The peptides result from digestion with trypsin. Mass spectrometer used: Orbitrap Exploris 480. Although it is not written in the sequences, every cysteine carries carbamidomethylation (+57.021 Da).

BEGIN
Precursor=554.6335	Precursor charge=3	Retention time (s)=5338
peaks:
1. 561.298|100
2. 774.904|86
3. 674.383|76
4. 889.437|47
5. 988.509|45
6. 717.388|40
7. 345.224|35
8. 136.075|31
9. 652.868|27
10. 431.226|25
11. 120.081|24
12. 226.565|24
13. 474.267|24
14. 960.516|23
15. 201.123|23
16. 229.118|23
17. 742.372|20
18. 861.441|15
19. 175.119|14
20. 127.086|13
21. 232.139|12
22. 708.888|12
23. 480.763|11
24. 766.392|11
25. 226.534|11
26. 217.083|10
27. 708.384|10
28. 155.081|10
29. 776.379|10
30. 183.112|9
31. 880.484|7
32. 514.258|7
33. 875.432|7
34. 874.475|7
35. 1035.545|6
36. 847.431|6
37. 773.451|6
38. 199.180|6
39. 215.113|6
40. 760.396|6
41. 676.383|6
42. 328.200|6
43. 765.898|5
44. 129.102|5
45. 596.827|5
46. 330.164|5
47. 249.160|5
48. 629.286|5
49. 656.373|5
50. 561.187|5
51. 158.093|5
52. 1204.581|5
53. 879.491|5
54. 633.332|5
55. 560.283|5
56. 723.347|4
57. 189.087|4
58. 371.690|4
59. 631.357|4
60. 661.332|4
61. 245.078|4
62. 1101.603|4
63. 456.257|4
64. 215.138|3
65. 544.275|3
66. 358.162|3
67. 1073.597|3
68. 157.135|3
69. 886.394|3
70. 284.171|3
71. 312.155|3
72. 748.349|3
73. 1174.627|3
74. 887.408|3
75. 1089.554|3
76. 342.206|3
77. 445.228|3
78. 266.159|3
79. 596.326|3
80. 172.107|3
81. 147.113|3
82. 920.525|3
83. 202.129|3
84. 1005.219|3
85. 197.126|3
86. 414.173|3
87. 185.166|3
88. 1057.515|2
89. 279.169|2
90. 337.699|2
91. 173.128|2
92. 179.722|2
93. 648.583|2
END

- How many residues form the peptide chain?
  It contains 14 residues.

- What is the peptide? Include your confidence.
  IDEIRDFVLSELGR
Estimated probability: 0.99

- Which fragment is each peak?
  y(1) = 175.119, y(2) = 232.139, y(3) = 345.224, y(4) = 474.267, y(5) = 561.298, y(6) = 674.383, y(6)^2+ = 337.699, y(7) = 773.451, y(8) = 920.525, y(9) = 1035.545, y(10)^2+ = 596.326, y(11)^2+ = 652.868, y(12)^2+ = 717.388, y(13)^2+ = 774.904, b(2) = 229.118, b(3) = 358.162, b(6) = 742.372, b(6)^2+ = 371.690, b(7) = 889.437, b(7)^2+ = 445.228, b(8) = 988.509, b(9) = 1101.603, y(1)-NH3 = 158.093, y(2)-NH3 = 215.113, y(3)-NH3 = 328.200, y(4)-H2O = 456.257, y(5)-NH3 = 544.275, y(6)-H2O = 656.373, y(10)-NH3 = 1174.627, y(12)-H2O^2+ = 708.384, y(13)-H2O^2+ = 765.898, y(13)-NH3^2+ = 766.392, a(2) = 201.123, a(3) = 330.164, a(7) = 861.441, a(8) = 960.516, a(9) = 1073.597, internal SE-CO = 189.087, internal SE = 217.083, internal DE = 245.078, internal DEIR = 514.258, immonium F = 120.081, y(12)-H2O^2+ isotope = 708.888

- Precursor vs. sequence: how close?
  Calculation gives m/z 554.6334, hence an error of +0.1 ppm.

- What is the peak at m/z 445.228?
  The peak at m/z 445.228 is the ion b(7)^2+, which here means the first 7 residues (IDEIRDF), charge 2+.

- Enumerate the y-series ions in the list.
  y1, y2, y3, y4, y5, y6, y7, y8, y9, y10, y11, y12 and y13.